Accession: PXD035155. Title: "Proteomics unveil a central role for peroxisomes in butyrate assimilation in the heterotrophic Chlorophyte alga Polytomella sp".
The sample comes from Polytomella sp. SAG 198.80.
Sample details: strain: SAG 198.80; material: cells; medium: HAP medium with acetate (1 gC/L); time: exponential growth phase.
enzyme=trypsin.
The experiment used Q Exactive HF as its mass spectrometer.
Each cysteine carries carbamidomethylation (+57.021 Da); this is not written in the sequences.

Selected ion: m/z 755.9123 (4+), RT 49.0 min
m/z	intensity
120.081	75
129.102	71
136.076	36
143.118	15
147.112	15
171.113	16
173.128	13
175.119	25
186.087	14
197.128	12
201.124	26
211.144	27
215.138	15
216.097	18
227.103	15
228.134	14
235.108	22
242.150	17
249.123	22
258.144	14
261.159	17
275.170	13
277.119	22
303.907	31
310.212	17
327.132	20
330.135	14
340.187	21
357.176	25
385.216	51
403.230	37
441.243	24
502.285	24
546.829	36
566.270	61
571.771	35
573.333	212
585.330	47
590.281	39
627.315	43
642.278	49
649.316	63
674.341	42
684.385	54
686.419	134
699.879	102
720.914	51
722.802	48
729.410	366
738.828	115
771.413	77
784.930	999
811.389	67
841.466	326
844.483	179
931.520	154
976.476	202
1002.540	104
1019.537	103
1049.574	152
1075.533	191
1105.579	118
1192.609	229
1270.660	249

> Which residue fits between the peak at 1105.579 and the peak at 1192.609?
The difference is 87.030, which corresponds to serine (S), residue mass 87.032.

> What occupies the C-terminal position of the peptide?
Lysine (K)

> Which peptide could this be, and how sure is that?
AVKPYLAHLVFSGGQIFSSSSSALGLQQK
Assignment confidence: 0.99

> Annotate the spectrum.
120.081	immonium F
129.102	y1-H2O+
136.076	immonium Y
143.118	a2+
147.112	y1+
171.113	b2+
186.087	int. GQ
235.108	int. FS
242.150	int. QI
258.144	y2-NH3+
261.159	int. IF
275.170	y2+
385.216	y3-H2O+
403.230	y3+
546.829	b10++
573.333	y5+
686.419	y6+
784.930	b15++
841.466	b16++
844.483	y8+
931.520	y9+
1105.579	y11+
1192.609	y12+

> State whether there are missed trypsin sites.
Count: 0.